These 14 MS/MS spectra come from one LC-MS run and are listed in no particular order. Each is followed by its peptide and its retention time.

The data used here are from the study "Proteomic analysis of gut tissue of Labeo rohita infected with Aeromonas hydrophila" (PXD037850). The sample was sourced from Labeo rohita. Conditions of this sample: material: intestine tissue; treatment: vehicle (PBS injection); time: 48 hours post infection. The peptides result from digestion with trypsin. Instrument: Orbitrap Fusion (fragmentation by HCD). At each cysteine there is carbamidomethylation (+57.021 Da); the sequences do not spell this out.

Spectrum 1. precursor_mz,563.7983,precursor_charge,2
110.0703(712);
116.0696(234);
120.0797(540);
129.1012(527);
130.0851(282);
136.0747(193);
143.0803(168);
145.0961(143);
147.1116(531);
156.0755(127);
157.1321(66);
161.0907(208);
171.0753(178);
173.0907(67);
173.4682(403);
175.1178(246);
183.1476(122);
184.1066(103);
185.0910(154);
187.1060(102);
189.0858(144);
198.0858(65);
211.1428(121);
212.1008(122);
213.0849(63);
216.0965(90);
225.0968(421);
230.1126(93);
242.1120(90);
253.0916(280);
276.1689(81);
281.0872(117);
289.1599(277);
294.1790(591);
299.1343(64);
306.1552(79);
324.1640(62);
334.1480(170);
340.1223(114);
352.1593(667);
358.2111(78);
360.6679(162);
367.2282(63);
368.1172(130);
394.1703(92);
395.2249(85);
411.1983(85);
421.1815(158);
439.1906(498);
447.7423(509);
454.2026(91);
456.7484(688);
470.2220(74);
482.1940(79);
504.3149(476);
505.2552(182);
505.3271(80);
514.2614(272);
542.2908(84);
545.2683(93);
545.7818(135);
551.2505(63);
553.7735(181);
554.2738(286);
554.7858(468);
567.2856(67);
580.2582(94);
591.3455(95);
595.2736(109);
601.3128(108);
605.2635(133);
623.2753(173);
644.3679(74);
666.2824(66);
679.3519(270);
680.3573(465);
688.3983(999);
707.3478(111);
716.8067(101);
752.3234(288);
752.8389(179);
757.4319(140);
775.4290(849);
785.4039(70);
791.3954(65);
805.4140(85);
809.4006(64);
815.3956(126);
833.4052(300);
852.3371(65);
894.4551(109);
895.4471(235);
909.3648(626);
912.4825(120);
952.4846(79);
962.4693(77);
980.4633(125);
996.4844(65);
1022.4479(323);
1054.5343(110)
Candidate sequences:
  VDHSPSPLFK	firm, 99%
Annotation:
immonium H: 110.07
immonium F: 120.08
y1-H2O: 129.10
y1-NH3: 130.09
y1: 147.11
int(PL-CO): 183.15
int(SP): 185.09
a2: 187.11
int(PL): 211.14
int(HS): 225.10
int(DH): 253.09
y2-H2O: 276.17
y2: 294.18
a3: 324.16
b3-H2O: 334.15
int(DHS): 340.12
b3: 352.16
int(PLF): 358.21
b7++: 360.67
int(PSPL): 395.22
a4: 411.20
b4-H2O: 421.18
b4: 439.19
y8-H2O++: 447.74
y8++: 456.75
y4: 504.31
y9-H2O++: 505.26
y9++: 514.26
int(PSPLF): 542.29
p-H2O++: 554.79
y5: 591.35
b6-H2O: 605.26
b6: 623.28
y6: 688.40
y7: 775.43
a8: 805.41
b8-H2O: 815.40
b8: 833.41
y8: 912.48
b9-H2O: 962.47
Elution time: 37.4 minutes

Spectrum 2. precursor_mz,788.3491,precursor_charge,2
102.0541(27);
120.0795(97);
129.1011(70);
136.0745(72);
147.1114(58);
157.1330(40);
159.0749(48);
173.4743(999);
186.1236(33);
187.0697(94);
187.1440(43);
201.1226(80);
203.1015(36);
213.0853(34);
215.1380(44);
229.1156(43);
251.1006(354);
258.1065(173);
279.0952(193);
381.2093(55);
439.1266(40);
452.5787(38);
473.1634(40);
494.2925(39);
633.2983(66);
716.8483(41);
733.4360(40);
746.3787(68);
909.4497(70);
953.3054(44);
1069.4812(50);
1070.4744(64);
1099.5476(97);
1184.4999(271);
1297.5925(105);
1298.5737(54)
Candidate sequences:
  DYIDCYLDEIEK	firm, 99%
Annotation:
immonium E: 102.05
y1-H2O: 129.10
immonium Y: 136.07
y1: 147.11
a2: 251.10
b2: 279.10
int(DCY): 439.13
y5: 633.30
y6: 746.38
y7: 909.45
y8: 1069.48
y9: 1184.50
y10: 1297.59
Elution time: 92.0 minutes

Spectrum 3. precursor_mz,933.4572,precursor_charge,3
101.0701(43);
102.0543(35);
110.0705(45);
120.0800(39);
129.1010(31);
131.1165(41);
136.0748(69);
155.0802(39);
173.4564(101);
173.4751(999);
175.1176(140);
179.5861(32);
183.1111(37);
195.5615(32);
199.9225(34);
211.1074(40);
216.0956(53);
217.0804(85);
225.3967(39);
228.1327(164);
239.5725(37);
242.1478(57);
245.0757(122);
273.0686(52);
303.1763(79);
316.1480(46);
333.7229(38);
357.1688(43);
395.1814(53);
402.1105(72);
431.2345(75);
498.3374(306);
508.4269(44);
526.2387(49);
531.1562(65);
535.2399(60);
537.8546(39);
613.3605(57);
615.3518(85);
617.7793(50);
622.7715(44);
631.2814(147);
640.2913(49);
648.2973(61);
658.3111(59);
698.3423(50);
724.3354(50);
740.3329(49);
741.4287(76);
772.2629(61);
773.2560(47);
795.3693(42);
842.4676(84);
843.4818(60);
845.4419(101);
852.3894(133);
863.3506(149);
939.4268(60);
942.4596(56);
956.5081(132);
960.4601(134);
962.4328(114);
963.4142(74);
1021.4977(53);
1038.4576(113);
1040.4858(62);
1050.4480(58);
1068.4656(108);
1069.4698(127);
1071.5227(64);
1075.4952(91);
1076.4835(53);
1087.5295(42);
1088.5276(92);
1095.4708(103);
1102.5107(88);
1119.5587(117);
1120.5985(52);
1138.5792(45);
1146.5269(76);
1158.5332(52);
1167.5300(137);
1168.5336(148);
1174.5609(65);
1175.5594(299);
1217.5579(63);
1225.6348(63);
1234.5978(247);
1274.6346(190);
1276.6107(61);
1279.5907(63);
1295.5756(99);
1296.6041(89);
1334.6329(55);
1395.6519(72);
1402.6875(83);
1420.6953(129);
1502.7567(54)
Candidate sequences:
  IQGMDHLENGPSVSVDYNTQDPLIR	firm, 99%
Annotation:
immonium Q: 101.07
immonium E: 102.05
immonium H: 110.07
immonium Y: 136.07
y1: 175.12
b2: 242.15
y4: 498.34
y5: 613.36
b12-H2O++: 631.28
b12++: 640.29
b14-H2O++: 724.34
y6: 741.43
b7: 795.37
y7: 842.47
y8: 956.51
b9: 1038.46
b10: 1095.47
y9: 1119.56
y10-NH3: 1217.56
y10: 1234.60
y12-H2O: 1402.69
y12: 1420.70
y13-NH3: 1502.76
Probably co-isolated: AWHESQISEVQVQVSQNTEALQGAR (3+, m/z 932.46): y3 303.18, b3 395.18, y4 431.23, y6 615.35, y8 845.44, b7 852.39, b8 939.43, b9 1068.47, b10 1167.53
Elution time: 72.2 minutes

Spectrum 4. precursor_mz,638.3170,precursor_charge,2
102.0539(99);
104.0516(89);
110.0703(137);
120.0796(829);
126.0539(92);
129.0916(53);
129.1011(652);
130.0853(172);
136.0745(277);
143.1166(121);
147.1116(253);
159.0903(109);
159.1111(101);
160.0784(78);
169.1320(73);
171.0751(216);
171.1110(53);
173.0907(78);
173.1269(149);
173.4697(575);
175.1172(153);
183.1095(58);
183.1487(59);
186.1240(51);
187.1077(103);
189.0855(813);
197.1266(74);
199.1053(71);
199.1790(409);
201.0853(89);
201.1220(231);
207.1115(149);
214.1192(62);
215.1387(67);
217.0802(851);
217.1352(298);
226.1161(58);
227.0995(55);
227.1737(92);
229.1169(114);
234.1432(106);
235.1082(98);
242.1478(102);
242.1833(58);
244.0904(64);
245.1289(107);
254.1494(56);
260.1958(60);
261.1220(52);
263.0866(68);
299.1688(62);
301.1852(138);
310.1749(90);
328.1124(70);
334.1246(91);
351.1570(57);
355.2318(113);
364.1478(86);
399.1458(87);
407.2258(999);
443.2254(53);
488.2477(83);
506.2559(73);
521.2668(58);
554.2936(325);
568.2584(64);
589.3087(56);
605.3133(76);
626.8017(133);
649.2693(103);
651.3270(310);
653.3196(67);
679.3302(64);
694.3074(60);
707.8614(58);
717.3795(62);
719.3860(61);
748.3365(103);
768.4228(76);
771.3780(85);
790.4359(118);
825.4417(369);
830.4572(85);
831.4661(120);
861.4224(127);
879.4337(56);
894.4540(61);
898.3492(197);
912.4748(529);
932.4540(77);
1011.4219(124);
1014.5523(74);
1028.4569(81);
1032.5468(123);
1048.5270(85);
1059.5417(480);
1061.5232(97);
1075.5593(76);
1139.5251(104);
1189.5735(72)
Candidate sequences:
  SEFSGTLFPYK	firm, 99%
Annotation:
immonium E: 102.05
immonium F: 120.08
y1-H2O: 129.10
y1-NH3: 130.09
immonium Y: 136.07
y1: 147.11
a2: 189.09
b2: 217.08
y2: 310.17
b3: 364.15
y3: 407.23
y9-H2O++: 521.27
y4: 554.29
y6: 768.42
y7: 825.44
y8: 912.47
y9: 1059.54
Elution time: 70.2 minutes

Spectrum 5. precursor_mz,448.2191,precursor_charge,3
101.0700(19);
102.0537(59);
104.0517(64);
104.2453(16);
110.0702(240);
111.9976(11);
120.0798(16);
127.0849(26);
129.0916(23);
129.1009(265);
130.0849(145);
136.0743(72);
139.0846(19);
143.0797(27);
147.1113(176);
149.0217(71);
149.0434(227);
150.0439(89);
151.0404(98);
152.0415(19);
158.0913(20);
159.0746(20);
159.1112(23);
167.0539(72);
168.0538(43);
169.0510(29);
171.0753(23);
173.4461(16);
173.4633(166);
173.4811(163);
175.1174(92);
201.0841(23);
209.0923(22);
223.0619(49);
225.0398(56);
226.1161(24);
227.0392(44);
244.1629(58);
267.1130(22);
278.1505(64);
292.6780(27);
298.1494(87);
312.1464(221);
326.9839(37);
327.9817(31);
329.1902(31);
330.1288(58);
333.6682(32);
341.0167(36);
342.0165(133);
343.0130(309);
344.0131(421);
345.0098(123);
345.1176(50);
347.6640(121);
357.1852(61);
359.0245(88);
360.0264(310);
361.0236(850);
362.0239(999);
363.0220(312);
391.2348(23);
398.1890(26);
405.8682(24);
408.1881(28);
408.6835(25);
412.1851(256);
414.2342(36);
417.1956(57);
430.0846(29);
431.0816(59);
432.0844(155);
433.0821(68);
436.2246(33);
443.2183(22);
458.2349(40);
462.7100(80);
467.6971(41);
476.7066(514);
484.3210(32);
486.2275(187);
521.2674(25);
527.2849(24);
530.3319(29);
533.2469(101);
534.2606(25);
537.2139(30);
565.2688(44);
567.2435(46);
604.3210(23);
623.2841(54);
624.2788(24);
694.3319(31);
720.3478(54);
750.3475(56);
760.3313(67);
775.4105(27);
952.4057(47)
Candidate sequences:
  RAEEHAEELMK	firm, 99%
Annotation:
immonium E: 102.05
immonium M: 104.05
immonium H: 110.07
y1-H2O: 129.10
y1-NH3: 130.08
y1: 147.11
y2: 278.15
b5++: 312.15
a3: 329.19
int(AEE): 330.13
b6++: 347.66
b3: 357.19
y3: 391.23
b7++: 412.19
a4: 458.23
b8-H2O++: 467.70
b8++: 476.71
b4: 486.23
b9++: 533.25
b5: 623.28
y6: 720.35
b8: 952.41
Elution time: 22.8 minutes

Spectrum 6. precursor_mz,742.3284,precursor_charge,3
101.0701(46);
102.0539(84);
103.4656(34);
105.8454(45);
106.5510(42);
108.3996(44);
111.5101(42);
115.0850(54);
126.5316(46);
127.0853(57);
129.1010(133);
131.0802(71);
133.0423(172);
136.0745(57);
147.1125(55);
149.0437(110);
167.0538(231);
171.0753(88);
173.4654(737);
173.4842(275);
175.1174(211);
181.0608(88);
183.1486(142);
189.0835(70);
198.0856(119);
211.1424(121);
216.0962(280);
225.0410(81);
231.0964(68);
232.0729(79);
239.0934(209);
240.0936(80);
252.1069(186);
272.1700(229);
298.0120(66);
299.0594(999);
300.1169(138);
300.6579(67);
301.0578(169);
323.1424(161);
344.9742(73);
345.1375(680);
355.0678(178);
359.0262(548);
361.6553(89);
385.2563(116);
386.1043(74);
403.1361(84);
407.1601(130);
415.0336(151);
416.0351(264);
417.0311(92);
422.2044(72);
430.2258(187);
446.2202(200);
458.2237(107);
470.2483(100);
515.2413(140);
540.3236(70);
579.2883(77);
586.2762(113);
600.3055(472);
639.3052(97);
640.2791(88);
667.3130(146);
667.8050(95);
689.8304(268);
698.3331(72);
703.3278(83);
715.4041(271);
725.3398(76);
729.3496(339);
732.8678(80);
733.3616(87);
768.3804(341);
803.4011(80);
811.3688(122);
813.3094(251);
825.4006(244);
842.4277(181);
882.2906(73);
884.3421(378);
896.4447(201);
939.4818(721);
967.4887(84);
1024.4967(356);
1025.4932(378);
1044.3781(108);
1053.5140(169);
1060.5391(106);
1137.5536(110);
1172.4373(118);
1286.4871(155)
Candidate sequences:
  NHAVCCAACQNPIEPEAQR	firm, 99%
Annotation:
immonium Q: 101.07
immonium E: 102.05
immonium C(cam): 133.04
y1: 175.12
b2: 252.11
y5++: 300.66
b3: 323.14
int(CQN): 403.14
b7++: 407.16
b4: 422.20
y8++: 470.25
y5: 600.31
y6: 729.35
b7: 813.31
y7-NH3: 825.40
y7: 842.43
b8: 884.34
y8: 939.48
b9: 1044.38
y9: 1053.51
b10: 1172.44
b11: 1286.49
Elution time: 36.8 minutes

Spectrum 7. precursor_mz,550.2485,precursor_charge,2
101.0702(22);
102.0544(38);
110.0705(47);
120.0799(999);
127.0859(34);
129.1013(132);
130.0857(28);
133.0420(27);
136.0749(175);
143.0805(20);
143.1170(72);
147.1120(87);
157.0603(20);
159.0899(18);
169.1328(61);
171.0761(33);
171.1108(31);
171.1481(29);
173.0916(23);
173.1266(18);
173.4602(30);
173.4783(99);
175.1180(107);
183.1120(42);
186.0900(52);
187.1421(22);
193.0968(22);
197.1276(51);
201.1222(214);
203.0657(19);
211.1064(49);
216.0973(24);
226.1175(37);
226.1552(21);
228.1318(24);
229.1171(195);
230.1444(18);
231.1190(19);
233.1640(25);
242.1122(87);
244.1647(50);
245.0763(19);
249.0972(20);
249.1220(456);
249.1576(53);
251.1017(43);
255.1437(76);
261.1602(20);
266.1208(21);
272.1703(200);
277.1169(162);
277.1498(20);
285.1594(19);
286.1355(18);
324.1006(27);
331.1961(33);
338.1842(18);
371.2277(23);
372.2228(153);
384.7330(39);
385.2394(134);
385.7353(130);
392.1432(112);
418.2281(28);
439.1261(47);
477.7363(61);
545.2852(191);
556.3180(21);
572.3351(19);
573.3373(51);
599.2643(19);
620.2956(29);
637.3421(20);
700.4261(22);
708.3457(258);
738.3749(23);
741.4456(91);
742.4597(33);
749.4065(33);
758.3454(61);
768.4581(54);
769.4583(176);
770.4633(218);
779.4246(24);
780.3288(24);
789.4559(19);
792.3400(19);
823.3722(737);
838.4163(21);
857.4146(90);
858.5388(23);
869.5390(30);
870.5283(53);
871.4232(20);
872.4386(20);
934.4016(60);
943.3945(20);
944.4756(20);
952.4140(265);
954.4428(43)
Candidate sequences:
  FEDYCIPR	firm, 99%
Annotation:
immonium E: 102.05
immonium F: 120.08
immonium C(cam): 133.04
immonium Y: 136.07
y1: 175.12
int(ED): 245.08
a2: 249.12
y2-NH3: 255.14
y2: 272.17
b2: 277.12
int(YC): 324.10
b3: 392.14
int(DYC): 439.13
y4: 545.29
y5: 708.35
y6: 823.37
y7-H2O: 934.40
y7: 952.41
Elution time: 52.3 minutes

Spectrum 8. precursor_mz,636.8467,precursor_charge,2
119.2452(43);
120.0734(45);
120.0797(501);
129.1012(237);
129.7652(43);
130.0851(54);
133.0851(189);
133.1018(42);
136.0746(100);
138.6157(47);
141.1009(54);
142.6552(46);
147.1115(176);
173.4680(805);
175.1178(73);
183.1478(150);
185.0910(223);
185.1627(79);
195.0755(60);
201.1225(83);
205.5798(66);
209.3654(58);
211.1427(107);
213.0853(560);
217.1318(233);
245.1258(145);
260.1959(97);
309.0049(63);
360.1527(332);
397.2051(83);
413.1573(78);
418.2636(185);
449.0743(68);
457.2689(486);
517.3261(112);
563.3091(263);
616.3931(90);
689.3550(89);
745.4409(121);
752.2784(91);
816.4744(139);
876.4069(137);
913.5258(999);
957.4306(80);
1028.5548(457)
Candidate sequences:
  FPDPAEVVSALK	firm, 99%
Annotation:
immonium F: 120.08
y1-H2O: 129.10
y1-NH3: 130.09
y1: 147.11
int(PD-CO): 185.09
int(PD): 213.09
a2: 217.13
b2: 245.13
y2: 260.20
b3: 360.15
int(PAEV): 397.21
y4: 418.26
y9++: 457.27
y5: 517.33
y11++: 563.31
y6: 616.39
y7: 745.44
y8: 816.47
y9: 913.53
y10: 1028.55
Elution time: 85.2 minutes

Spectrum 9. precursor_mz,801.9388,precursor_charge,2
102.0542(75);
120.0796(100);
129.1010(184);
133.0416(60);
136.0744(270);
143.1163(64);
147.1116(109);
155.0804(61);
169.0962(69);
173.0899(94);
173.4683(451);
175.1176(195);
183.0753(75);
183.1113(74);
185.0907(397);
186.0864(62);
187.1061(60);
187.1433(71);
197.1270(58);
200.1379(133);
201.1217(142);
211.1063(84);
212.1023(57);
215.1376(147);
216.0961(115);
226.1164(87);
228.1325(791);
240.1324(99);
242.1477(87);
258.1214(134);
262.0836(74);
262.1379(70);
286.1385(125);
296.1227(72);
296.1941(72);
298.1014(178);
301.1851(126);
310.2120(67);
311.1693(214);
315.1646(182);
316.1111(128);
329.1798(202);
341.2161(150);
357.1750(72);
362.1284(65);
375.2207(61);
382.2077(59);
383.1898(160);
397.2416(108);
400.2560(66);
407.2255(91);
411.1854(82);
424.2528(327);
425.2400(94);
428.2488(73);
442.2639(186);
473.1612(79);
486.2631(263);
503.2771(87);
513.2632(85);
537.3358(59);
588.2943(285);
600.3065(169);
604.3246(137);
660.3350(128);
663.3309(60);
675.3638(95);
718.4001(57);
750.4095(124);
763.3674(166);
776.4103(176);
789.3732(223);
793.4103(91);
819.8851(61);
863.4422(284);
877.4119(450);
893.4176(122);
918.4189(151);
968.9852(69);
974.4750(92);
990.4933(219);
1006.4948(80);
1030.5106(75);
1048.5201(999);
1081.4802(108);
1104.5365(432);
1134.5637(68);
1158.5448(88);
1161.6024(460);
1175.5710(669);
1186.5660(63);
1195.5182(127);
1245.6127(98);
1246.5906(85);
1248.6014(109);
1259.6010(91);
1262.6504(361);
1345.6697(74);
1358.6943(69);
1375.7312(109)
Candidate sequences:
  LNLTLGQSTATQLDK	firm, 99%
Annotation:
y1-H2O: 129.10
y1: 147.11
a2: 200.14
b2-NH3: 211.11
b2: 228.13
y2: 262.14
int(NLT-H2O): 311.17
int(NLT): 329.18
b3: 341.22
int(QLD): 357.18
y3: 375.22
b4-H2O: 424.25
b4-NH3: 425.24
b4: 442.26
y4: 503.28
b5-H2O: 537.34
y5: 604.32
y6: 675.36
y7: 776.41
y8: 863.44
y9-NH3: 974.48
y10-H2O: 1030.51
y10: 1048.52
y11: 1161.60
y12-NH3: 1245.61
y12: 1262.65
y13: 1375.73
Probably co-isolated: AWVNQLETATGEASK (2+, m/z 802.90): b2 258.12, y7 663.33, y9 893.42, y10 1006.49, y12 1248.60
Elution time: 63.3 minutes

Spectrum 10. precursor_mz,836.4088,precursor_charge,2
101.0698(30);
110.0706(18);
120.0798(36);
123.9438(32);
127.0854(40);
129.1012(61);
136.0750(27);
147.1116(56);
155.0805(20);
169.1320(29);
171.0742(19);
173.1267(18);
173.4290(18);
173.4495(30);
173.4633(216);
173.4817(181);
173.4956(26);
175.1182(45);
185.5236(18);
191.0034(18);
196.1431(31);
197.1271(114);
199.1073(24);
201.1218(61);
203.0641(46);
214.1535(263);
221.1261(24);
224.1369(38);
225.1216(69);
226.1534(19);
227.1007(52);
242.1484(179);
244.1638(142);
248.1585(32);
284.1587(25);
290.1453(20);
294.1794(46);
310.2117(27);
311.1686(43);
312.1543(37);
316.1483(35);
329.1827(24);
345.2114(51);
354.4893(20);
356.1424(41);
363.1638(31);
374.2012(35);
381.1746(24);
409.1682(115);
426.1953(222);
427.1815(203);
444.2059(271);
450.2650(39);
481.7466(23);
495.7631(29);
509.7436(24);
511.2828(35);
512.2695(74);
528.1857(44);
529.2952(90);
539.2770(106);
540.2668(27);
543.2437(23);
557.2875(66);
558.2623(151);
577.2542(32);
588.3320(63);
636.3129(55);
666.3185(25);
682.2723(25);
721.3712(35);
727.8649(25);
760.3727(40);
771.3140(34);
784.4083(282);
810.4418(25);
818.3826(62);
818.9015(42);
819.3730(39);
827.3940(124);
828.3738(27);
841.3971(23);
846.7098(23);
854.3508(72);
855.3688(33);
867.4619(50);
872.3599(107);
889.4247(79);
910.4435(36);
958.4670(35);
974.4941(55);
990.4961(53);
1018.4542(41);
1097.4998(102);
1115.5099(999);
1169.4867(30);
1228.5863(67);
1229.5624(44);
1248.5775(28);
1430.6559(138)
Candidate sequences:
  QLSDIPEEGDTAATPK	firm, 99%
Annotation:
a1: 101.07
y1-H2O: 129.10
y1: 147.11
int(LS-CO): 173.13
int(TP): 199.11
int(LS): 201.12
int(SD): 203.06
a2: 214.15
b2-H2O: 224.14
b2-NH3: 225.12
y2-H2O: 226.15
int(PE): 227.10
b2: 242.15
y2: 244.16
b3-H2O: 311.17
b3-NH3: 312.15
int(LSD): 316.15
b3: 329.18
y3: 345.21
int(PEE): 356.14
b4-H2O: 426.20
b4-NH3: 427.18
b4: 444.21
y10++: 509.74
a5: 529.30
b5-H2O: 539.28
b5-NH3: 540.27
b5: 557.29
y11++: 558.26
y6: 588.33
y8: 760.37
p-H2O++: 827.39
y9: 889.42
y10: 1018.45
y11-H2O: 1097.50
y11: 1115.51
y12: 1228.59
y14: 1430.66
Elution time: 48.9 minutes

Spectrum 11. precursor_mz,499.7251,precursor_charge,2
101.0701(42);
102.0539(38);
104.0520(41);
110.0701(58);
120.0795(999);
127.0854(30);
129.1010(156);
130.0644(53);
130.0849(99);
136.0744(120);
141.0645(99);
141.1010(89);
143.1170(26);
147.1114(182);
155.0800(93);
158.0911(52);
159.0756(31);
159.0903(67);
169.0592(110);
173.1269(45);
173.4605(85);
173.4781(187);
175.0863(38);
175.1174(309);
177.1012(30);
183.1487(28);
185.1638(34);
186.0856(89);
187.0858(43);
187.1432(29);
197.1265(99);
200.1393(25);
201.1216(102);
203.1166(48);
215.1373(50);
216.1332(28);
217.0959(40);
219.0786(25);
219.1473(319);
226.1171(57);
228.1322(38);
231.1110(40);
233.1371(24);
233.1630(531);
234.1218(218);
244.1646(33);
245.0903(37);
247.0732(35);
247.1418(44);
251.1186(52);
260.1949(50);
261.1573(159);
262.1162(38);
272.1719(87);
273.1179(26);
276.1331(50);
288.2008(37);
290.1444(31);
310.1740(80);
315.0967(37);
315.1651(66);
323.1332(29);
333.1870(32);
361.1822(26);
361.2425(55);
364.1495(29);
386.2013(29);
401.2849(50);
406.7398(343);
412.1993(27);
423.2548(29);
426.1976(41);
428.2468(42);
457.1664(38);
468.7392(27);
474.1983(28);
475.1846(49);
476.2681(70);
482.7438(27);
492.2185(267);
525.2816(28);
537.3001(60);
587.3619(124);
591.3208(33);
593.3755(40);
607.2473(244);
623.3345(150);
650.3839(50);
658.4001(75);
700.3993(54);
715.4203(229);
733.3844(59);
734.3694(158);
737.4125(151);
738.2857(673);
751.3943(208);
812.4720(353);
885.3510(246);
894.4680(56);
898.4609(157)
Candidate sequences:
  LFMDMADR	firm, 99%
Annotation:
immonium M: 104.05
immonium F: 120.08
y1-NH3: 158.09
y1: 175.12
a2: 233.16
b2: 261.16
y2-NH3: 273.12
y2: 290.14
y3: 361.18
y4: 492.22
y5: 607.25
y6: 738.29
y7: 885.35
Probably co-isolated: VFQFDTIK (2+, m/z 499.27): y1 147.11, b2 247.14, y2 260.19, y3 361.24, y4 476.27, y5 623.33, y6 751.39, y7 898.46
Elution time: 61.4 minutes

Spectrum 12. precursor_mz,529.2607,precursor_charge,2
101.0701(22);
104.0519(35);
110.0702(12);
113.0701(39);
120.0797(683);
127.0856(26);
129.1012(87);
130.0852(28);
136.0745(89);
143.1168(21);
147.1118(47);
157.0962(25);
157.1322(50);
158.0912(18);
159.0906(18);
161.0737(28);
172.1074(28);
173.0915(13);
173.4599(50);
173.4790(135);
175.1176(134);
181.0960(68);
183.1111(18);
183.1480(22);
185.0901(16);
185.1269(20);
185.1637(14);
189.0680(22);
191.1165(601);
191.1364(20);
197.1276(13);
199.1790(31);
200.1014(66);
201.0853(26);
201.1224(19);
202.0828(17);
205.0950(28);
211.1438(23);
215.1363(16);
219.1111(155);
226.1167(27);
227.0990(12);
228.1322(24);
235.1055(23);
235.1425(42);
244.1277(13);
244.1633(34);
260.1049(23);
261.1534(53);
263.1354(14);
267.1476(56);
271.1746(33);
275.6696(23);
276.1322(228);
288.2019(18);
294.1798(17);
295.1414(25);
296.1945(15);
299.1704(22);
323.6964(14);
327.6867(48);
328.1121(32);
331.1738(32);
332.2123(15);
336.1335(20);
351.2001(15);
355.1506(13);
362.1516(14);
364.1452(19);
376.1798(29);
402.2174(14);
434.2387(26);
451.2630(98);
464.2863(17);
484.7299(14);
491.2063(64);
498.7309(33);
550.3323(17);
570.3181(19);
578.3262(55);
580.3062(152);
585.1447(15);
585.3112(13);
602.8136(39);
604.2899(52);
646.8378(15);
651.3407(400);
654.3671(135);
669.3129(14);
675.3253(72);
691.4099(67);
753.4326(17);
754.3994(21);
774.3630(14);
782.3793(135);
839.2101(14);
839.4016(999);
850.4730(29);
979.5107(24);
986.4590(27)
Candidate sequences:
  AFGMAEYLR	firm, 99%
Annotation:
immonium M: 104.05
immonium F: 120.08
immonium Y: 136.07
y1-NH3: 158.09
int(GM-CO): 161.07
int(AE-CO): 173.09
y1: 175.12
int(GM): 189.07
a2: 191.12
int(AE): 201.09
int(FG): 205.10
b2: 219.11
int(GMA): 260.10
y2-NH3: 271.17
b3: 276.13
y2: 288.20
int(FGM): 336.13
int(AEY): 364.15
y3-NH3: 434.24
y3: 451.26
y8-H2O++: 484.73
y4: 580.31
y5: 651.34
y6: 782.38
y7: 839.40
Elution time: 65.5 minutes

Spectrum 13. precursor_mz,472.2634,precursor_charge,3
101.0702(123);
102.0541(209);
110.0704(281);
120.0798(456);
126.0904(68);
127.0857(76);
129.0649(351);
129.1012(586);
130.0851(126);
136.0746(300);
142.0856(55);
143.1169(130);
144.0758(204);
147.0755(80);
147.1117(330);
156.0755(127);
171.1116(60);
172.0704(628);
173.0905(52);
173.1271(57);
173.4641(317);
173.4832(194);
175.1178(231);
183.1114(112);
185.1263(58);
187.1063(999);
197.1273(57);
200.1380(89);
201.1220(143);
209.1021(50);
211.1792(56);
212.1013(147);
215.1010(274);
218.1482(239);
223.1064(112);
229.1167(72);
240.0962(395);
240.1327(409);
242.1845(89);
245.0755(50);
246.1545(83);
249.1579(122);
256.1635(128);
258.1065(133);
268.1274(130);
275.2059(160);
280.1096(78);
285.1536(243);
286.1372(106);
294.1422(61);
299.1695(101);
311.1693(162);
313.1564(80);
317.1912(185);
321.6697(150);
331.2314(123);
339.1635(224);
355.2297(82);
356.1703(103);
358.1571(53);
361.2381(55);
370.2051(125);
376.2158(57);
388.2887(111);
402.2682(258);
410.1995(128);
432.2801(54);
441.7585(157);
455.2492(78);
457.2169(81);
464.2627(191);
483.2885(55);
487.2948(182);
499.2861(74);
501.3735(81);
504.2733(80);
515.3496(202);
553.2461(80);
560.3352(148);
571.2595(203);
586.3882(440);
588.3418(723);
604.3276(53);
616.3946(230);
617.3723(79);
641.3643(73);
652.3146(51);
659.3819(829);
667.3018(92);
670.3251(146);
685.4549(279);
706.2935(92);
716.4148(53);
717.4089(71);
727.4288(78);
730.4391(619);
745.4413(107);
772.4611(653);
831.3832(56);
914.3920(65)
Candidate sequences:
  FAHTNVEDLLKK	firm, 99%
Annotation:
immonium E: 102.05
immonium H: 110.07
immonium F: 120.08
y1-H2O: 129.10
y1-NH3: 130.09
y1: 147.11
y2: 275.21
b5++: 286.14
b3: 356.17
y3: 388.29
b4: 457.22
y4: 501.37
b5-H2O: 553.25
b5: 571.26
y5: 616.39
b6-H2O: 652.31
b6: 670.33
y6-H2O: 727.43
y6: 745.44
b8: 914.39
Elution time: 45.6 minutes

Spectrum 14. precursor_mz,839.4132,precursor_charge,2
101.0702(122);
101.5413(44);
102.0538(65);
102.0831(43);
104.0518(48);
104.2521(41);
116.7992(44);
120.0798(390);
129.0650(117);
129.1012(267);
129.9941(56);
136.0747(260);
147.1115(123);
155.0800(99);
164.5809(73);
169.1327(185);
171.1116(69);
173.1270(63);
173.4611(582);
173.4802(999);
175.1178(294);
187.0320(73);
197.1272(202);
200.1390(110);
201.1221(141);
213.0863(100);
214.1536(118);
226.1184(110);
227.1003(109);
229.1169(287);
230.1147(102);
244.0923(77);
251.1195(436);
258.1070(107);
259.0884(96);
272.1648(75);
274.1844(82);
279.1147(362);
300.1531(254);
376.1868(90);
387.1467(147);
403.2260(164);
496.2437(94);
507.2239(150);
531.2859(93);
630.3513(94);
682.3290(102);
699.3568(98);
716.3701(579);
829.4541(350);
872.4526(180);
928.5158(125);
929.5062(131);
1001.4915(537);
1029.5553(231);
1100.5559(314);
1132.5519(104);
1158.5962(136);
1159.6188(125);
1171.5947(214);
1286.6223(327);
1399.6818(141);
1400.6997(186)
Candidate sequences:
  MFLDAVENQVQEVR	good, 90%
Annotation:
immonium Q: 101.07
immonium E: 102.05
immonium M: 104.05
immonium F: 120.08
y1: 175.12
a2: 251.12
y2: 274.18
b2: 279.11
int(LDA): 300.15
y3: 403.23
b4: 507.22
y4: 531.29
y5: 630.35
y7: 872.45
y8: 1001.49
y9: 1100.56
y10: 1171.59
y11: 1286.62
Probably co-isolated: GAEEMETVIPVDVMR (2+, m/z 838.40): b2 129.07, b3 258.11, b4 387.15, y6 716.37, y7 829.45, y8 928.52
Elution time: 80.3 minutes